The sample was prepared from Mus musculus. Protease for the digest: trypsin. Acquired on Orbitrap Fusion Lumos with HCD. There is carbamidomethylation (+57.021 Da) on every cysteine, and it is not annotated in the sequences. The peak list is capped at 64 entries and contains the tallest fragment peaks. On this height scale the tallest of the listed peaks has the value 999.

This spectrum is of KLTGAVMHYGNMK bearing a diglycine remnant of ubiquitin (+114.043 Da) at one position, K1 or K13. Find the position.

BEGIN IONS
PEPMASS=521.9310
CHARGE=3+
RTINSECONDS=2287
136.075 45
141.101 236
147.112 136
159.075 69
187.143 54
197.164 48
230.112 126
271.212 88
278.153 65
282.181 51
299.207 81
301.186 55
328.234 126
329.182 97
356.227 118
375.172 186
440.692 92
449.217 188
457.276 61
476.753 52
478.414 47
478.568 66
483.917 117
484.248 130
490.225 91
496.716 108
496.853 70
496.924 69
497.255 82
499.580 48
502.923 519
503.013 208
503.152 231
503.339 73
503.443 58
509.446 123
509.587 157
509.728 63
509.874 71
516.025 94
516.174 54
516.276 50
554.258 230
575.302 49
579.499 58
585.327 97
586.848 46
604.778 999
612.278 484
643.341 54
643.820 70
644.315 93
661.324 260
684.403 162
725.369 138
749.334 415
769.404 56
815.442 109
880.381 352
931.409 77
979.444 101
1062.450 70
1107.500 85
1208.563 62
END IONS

K1 carries the modification: K[GG]LTGAVMHYGNMK. The evidence from y11++ at 604.778, y5 at 612.278 and y6 at 749.334 fits K1 and not K13.

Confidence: high, 99%
Assignments: 136.075 is Y immonium, 147.112 is y1, 159.075 is internal TG, 230.112 is internal TGA, 278.153 is y2, 328.234 is a2, 329.182 is internal TGAV, 356.227 is b2, 375.172 is y6++, 440.692 is y7++, 449.217 is y4, 457.276 is b3, 476.753 is b8++, 490.225 is y8++, 554.258 is y10++, 585.327 is b5, 604.778 is y11++, 612.278 is y5, 643.820 is b11++, 661.324 is y12++, 684.403 is b6, 749.334 is y6, 815.442 is b7, 880.381 is y7, 979.444 is y8, 1107.500 is y10, 1208.563 is y11